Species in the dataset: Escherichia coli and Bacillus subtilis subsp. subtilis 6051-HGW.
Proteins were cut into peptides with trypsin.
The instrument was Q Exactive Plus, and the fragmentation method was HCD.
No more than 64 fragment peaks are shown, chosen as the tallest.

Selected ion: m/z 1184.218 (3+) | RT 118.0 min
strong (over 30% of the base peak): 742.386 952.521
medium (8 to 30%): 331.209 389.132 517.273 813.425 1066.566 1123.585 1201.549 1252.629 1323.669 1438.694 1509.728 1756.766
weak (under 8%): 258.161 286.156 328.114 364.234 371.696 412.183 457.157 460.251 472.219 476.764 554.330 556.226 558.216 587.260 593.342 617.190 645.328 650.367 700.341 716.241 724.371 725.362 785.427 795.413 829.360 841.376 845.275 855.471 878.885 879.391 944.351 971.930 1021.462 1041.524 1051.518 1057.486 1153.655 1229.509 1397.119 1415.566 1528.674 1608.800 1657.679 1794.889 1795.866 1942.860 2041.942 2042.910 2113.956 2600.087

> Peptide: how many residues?
Residue count: 32.

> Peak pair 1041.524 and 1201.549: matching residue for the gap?
The match is cysteine (C) with carbamidomethylation: gap 160.025, residue mass 160.031.

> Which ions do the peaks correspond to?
{"y3 +VGR": 331.21, "y4 +E": 460.25, "y5 +G": 517.27, "y6 +Q": 645.33, "y7 +P": 742.39, "y7++": 371.70, "y8 +L": 855.47, "y9 +P": 952.52, "y9++": 476.76, "y10 +N": 1066.57, "y11 +G": 1123.59, "y12 +E": 1252.63, "y13 +A": 1323.67, "y14 +D": 1438.69, "y15 +A": 1509.73, "y16 +V": 1608.80, "y17 +W": 1794.89, "b3 +IIH": 364.23, "b5 +TQ": 593.34, "b6 +G": 650.37, "b7 +Y": 813.43, "b9 +PM": 1041.52, "b10 +C[+57.0215]": 1201.55, "b14++": 829.36, "b15 +V": 1756.77, "b15++": 878.89, "b16 +W": 1942.86, "b16++": 971.93, "b17++ +V": 1021.46, "y7-H2O": 724.37, "y7-NH3": 725.36, "b7-H2O": 795.41, "a7": 785.43, "internal VW-CO": 258.16, "internal VW": 286.16, "internal PDD": 328.11, "internal PMC[+57.0215]": 389.13, "internal PQGE": 412.18, "internal PDDE": 457.16, "internal WVAD": 472.22, "internal PDDEV": 556.23, "internal PMC[+57.0215]PDD": 716.24, "b15++ isotope": 879.39}

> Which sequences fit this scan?
IIHTQGYPMC[+57.0215]PDDEVWVADAEGNPLPQGEVGR
Conf.: confident, 99%
Alternatives: none close

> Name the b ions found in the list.
b3, b5, b6, b7, b9, b10, b14, b15, b16 and b17.

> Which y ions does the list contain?
y3, y4, y5, y6, y7, y8, y9, y10, y11, y12, y13, y14, y15, y16 and y17.

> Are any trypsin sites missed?
Missed sites: 0.

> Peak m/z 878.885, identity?
At m/z 878.885 the ion is b15++, which denotes the first 15 residues (IIHTQGYPMCPDDEV), charge 2+.